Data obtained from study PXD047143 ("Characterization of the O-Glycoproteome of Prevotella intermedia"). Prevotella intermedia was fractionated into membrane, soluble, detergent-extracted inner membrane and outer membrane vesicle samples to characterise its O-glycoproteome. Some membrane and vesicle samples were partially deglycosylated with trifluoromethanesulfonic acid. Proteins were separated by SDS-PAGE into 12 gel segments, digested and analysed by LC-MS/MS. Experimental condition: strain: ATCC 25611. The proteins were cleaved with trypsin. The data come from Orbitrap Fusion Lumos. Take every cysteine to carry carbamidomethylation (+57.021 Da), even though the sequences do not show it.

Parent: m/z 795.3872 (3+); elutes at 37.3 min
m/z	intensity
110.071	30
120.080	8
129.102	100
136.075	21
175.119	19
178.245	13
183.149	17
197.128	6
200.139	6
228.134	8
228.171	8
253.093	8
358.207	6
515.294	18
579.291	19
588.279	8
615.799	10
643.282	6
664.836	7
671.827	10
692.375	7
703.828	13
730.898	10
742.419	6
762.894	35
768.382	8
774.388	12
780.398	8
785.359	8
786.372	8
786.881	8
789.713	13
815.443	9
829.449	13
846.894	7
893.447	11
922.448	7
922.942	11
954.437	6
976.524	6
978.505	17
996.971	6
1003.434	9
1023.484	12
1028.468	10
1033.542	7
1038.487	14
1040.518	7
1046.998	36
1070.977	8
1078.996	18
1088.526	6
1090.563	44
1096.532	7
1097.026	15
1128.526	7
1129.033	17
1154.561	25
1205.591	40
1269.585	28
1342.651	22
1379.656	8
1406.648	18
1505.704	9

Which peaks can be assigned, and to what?
| m/z | ion |
|---|---|
| 1090.563 | y11-CH4SO |
| 1205.591 | y12-CH4SO |
| 1046.998 | y19-CH4SO++ |
| 110.071 | imm. H |
| 1269.585 | y12 |
| 1154.561 | y11 |
| 1342.651 | y13-CH4SO |
| 136.075 | imm. Y |
| 175.119 | y1 |
| 579.291 | y5 |
| 1078.996 | y19++ |
| 515.294 | y5-CH4SO |
| 1406.648 | y13 |
| 1129.033 | y20++ iso1 |
| 978.505 | b8 |
| 1097.026 | y20-CH4SO++ iso1 |
| 829.449 | y8-CH4SO |
| 789.713 | precursor-NH3+++ |
| 703.828 | y13++ |
| 1023.484 | y9-NH3 |
| 893.447 | y8 |
| 922.942 | b17-H2O++ |
| 1028.468 | y18++ |
| 615.799 | b10++ |
| 671.827 | y13-CH4SO++ |
| 1505.704 | y14-CH4SO |
| 815.443 | b7 |
| 785.359 | y14++ |
| 120.080 | imm. F |
| 228.171 | b2 |
| 692.375 | y6 |
| 1033.542 | y10-CH4SO |
| 1096.532 | y20-CH4SO++ |
| 846.894 | b15++ |
| 1040.518 | y9 |
| 1128.526 | y20++ |
| 976.524 | y9-CH4SO |
| 742.419 | y7-CH4SO |
| 358.207 | y3-NH3 |
| 954.437 | y17-NH3++ |

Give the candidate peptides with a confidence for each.
KVTMQNLYHDGGFSNIGM(ox)SLR
How sure: 0.99

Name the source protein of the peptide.
Enoyl-[acyl-carrier-protein] reductase [NADH] (CLI71_03155, A0A1P8JJZ2), residues 243 to 263; it is shared, with other genes numbering 4.

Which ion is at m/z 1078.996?
m/z 1078.996 is labelled y19++, which refers to the last 19 residues (TMQNLYHDGGFSNIGMSLR), charge 2+.

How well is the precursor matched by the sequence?
The theoretical m/z is 795.3877, which gives an error of -0.6 ppm.